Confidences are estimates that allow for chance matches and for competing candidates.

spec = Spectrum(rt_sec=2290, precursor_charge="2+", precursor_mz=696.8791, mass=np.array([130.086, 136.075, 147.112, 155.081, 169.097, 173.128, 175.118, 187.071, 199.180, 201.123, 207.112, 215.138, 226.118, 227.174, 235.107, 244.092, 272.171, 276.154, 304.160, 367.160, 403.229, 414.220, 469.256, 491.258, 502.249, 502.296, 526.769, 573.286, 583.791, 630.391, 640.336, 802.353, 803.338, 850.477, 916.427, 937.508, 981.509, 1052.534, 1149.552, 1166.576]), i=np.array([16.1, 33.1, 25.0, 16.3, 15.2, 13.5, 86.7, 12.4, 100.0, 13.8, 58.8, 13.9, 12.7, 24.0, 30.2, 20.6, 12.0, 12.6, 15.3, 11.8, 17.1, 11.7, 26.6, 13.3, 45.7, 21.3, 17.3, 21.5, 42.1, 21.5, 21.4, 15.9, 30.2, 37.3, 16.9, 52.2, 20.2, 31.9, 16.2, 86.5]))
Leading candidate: LINDSGYKVVER
Est. probability: 0.99
Molecular formula: C61H101N17O20
Matched intensity: 59%
Backbone bonds with an ion: 10 of 11
Order taken from the database: G6-Y7
Annotated peaks: a2 199.18; y1 175.12; y10 1166.58; y8 937.51; y10^2 583.79; y7 850.48; Imm-Y 136.08; y9 1052.53; y8^2 469.26; b2 227.17; y5 630.39; y11^2 640.34; y4 502.30; y9^2 526.77; y3 403.23; y10-NH3 1149.55; y2 304.16

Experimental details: Ancient dental calculus from individuals at archaeological sites in the Eastern Eurasian steppe was analysed by shotgun proteomics to detect dietary milk proteins. The aim was to date the onset of ruminant and horse dairying across about 5000 years. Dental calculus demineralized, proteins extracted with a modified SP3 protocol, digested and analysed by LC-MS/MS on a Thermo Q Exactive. Conditions of this sample: organism: Homo sapiens (ancient); material: dental calculus; extract: demineralized, SP3 protein extraction. The digestion used trypsin. For these measurements the instrument was Q Exactive.